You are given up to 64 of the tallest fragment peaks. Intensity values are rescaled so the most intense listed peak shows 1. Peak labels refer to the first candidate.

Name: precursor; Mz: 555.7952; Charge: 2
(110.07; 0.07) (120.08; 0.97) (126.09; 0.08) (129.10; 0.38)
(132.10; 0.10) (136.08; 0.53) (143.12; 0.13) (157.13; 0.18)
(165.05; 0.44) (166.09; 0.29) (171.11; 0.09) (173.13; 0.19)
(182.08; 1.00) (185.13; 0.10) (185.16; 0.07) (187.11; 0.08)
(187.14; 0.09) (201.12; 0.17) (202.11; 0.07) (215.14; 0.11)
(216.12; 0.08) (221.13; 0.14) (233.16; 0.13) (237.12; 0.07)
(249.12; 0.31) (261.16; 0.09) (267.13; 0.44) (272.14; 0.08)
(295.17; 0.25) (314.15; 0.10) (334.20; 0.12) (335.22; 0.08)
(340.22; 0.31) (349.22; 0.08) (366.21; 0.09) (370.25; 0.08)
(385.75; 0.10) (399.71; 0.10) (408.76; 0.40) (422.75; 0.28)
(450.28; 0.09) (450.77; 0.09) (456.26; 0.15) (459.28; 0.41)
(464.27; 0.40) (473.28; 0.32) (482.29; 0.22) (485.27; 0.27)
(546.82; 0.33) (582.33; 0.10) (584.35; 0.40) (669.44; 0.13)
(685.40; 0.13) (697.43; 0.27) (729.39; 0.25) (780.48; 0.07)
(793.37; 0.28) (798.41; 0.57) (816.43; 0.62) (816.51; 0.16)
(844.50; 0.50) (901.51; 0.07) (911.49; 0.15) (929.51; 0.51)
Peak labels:
F immonium 120.08
Y immonium 136.08
y1 182.08
y2 295.17
b3 370.25
b7-H2O 2+ 399.71
b8-H2O 2+ 456.26
b4 485.27
b5 582.33
b6 729.39
b7-H2O 798.41
b7 816.43
a8 901.51
b8-H2O 911.49
b8 929.51
Peptide call: KLQDPFSLY
Match confidence: very high, 99%
Chemical formula: C53H79N11O15
Calculated mass: 1109.5757 Da
Bonds covered: 6 of 8
Organism: Homo sapiens
Observed mass: 1109.576 Da
Order taken from the database: K1-Q3

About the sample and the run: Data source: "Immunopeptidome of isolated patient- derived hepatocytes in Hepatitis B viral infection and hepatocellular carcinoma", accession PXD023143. Organism of origin: Homo sapiens. Experimental condition: extract: HLA-I bound peptides (immunoprecipitation). No protease was added before measurement. Instrument: Orbitrap Fusion Lumos, HCD.